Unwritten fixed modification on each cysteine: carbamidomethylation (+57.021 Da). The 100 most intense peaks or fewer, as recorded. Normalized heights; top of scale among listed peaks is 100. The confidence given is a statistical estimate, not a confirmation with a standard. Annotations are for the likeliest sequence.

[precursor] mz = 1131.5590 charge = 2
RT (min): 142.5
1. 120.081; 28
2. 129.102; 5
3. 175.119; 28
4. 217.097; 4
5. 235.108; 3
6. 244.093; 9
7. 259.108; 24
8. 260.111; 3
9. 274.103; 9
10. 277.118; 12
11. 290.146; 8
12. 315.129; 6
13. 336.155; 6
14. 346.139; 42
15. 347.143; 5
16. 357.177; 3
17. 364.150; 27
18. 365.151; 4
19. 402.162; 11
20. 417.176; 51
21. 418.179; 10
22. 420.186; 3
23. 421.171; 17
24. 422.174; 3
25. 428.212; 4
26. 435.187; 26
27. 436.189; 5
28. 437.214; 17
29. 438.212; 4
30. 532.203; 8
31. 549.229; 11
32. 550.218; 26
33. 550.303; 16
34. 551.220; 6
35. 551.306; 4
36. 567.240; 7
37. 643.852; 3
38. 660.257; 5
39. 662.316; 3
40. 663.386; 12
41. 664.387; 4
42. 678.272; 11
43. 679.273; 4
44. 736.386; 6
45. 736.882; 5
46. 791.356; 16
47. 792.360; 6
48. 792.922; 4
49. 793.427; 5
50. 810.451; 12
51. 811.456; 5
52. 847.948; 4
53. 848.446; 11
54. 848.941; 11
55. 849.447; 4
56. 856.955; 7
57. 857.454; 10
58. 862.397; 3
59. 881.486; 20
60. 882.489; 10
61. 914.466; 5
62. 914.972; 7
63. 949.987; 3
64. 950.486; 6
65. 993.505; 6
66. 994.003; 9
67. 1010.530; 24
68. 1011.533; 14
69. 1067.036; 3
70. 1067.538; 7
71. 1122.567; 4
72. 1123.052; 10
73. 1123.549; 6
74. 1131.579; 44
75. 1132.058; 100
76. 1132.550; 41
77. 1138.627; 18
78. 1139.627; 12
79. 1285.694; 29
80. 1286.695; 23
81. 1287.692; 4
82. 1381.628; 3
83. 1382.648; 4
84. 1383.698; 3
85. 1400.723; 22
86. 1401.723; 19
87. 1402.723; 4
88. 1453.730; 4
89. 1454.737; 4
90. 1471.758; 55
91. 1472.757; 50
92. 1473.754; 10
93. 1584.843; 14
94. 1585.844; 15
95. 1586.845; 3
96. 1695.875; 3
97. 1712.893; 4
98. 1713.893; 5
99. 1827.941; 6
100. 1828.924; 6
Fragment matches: 175.119 is y1+; 290.146 is y2+; 437.214 is y3+; 550.303 is y4+; 663.386 is y5+; 810.451 is y6+; 881.486 is y7+; 1010.530 is y8+; 1138.627 is y9+; 1285.694 is y10+; 1400.723 is y11+; 1471.758 is y12+; 736.386 is y12++; 1584.843 is y13+; 792.922 is y13++; 1712.893 is y14+; 856.955 is y14++; 1827.941 is y15+; 914.466 is y15++; 949.987 is y16++; 993.505 is y17++; 1067.036 is y18++; 277.118 is b2+; 364.150 is b3+; 435.187 is b4+; 550.218 is b5+; 678.272 is b6+; 791.356 is b7+; 862.397 is b8+; 1381.628 is b12+; 420.186 is y3-NH3+; 793.427 is y6-NH3+; 1383.698 is y11-NH3+; 1695.875 is y14-NH3+; 847.948 is y14-H2O++; 848.446 is y14-NH3++; 259.108 is b2-H2O+; 346.139 is b3-H2O+; 417.176 is b4-H2O+; 532.203 is b5-H2O+; 660.257 is b6-H2O+; 336.155 is a3+; 1123.052 is parent-NH3++; 217.097 is internal-FS-H2O; 235.108 is internal-FS; 244.093 is internal-DQ; 274.103 is internal-SAD; 315.129 is internal-ADQ; 357.177 is internal-DQI; 402.162 is internal-SADQ; 421.171 is internal-FSAD; 428.212 is internal-ADQI; 120.081 is Imm-F; 260.111 is b2-H2O+ iso1; 347.143 is b3-H2O+ iso1; 365.151 is b3+ iso1; 418.179 is b4-H2O+ iso1; 422.174 is internal-FSAD iso1; 436.189 is b4+ iso1; 551.220 is b5+ iso1; 551.306 is y4+ iso1; 664.387 is y5+ iso1; 679.273 is b6+ iso1; 736.882 is y12++ iso1; 792.360 is b7+ iso1; 811.456 is y6+ iso1; 848.941 is y14-NH3++ iso1; 849.447 is y14-NH3++ iso2; 857.454 is y14++ iso1; 882.489 is y7+ iso1; 914.972 is y15++ iso1; 950.486 is y16++ iso1; 994.003 is y17++ iso1; 1011.533 is y8+ iso1; 1067.538 is y18++ iso1; 1123.549 is parent-NH3++ iso1; 1139.627 is y9+ iso1; 1286.695 is y10+ iso1; 1287.692 is y10+ iso2; 1401.723 is y11+ iso1; 1402.723 is y11+ iso2; 1472.757 is y12+ iso1; 1473.754 is y12+ iso2; 1585.844 is y13+ iso1; 1586.845 is y13+ iso2; 1713.893 is y14+ iso1
Rank 1: [Acetyl]-SFSADQIADFKEAFLLFDR
Conf.: secure
Calculated mass: 2261.1004 Da
Explained intensity: 81%
Bond coverage: 18 of 18
Residues whose order the peaks leave open: none

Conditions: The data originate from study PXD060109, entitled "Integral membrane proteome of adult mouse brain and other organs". The sample is from Mus musculus. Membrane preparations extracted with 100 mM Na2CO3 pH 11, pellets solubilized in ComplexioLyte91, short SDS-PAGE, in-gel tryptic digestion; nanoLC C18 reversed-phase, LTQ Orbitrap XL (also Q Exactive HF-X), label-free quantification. Conditions of this sample: genotype: wild type; material: skeletal muscle; extract: integral membrane fraction (carbonate-extracted); time: adult. Proteolysis was carried out with trypsin.